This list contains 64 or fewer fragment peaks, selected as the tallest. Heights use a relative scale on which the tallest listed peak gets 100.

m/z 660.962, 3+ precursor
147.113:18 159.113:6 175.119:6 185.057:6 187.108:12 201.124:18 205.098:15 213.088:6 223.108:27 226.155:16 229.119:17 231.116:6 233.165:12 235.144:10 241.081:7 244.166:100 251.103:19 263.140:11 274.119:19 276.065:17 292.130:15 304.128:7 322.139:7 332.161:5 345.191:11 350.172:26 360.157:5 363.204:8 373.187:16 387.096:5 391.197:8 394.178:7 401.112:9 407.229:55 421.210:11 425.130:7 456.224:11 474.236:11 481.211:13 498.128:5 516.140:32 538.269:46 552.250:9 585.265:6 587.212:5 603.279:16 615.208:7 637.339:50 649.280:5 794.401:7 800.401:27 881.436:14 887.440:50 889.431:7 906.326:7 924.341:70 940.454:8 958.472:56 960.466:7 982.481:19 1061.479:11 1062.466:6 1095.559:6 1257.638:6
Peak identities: y1 +K = 147.113 | y2 +P = 244.166 | y3 +Y = 407.229 | y4 +M = 538.269 | y5 +V = 637.339 | y6 +Y = 800.401 | y7 +S = 887.440 | y8 +A = 958.472 | b2 +FG = 205.098 | b3 +S = 292.130 | b4 +V = 391.197 | b6 +T(fo)E = 649.280 | b8 +C(cam)D = 924.341 | y2-H2O = 226.155 | y8-H2O = 940.454 | b3-H2O = 274.119 | b4-H2O = 373.187 | b8-H2O = 906.326 | a4 = 363.204 | internal SV-CO = 159.113 | internal SV = 187.108 | internal VT(fo)-CO = 201.124 | internal SY-CO = 223.108 | internal VT(fo) = 229.119 | internal VM = 231.116 | internal YV-CO = 235.144 | internal SY = 251.103 | internal YV = 263.140 | internal C(cam)D = 276.065 | internal ASY-H2O = 304.128 | internal ASY = 322.139 | internal SYV-H2O = 332.161 | internal SYV = 350.172 | internal YVM = 394.178 | internal VASY = 421.210 | internal SYVM = 481.211
Putative peptide: FGSVT(fo)EC(cam)DVASYVMYPK
Estimated confidence: 0.60
Also possible: none of these (prob. 0.40)
Precursor neutral mass: 1979.864 Da

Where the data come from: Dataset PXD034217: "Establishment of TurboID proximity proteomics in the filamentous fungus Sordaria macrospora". The biological source of the sample is Sordaria macrospora. Mycelium ground in liquid nitrogen, lysed, SDS-denatured; biotinylated proteins enriched on Strep-Tactin Sepharose, short SDS-PAGE, in-gel trypsin digest, C18 StageTips; nanoLC C18 50 cm, Q Exactive HF, HCD, label-free quantification (MaxQuant). Sample details: material: mycelium; medium: Sordaria Westergaard's medium with 50 nM biotin and 40 mg/L arginine; time: 4 days growth; treatment: biotin boost 10 µM, 30 min; extract: biotin affinity purification (Strep-Tactin). The proteins underwent trypsin digestion. Measurements were performed with Q Exactive HF as the instrument. The peak lists were processed by MaxQuant, which moves fragments of known charge to their 1+ m/z.